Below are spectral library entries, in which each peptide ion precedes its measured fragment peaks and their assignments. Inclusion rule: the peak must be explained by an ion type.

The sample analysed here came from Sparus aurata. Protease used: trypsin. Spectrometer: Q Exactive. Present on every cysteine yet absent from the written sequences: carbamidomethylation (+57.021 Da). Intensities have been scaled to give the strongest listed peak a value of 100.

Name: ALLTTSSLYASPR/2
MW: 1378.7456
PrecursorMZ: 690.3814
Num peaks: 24
136.075 49 Y immonium
157.132 74 a2
158.091 11 y1-NH3
173.127 12 internal SL-CO
175.118 32 y1
185.091 19 internal SP
185.127 100 b2
187.143 16 internal LT-CO
197.127 12 internal LT-H2O
201.122 13 internal SL
215.137 28 internal LT
255.142 11 y2-NH3
256.127 11 internal ASP
272.169 14 y2
298.210 21 b3
359.201 20 y3
430.238 18 y4
593.299 42 y5
706.384 23 y6
793.414 37 y7
880.445 61 y8
981.493 68 y9
1082.539 81 y10
1195.624 26 y11
Reliability: 99%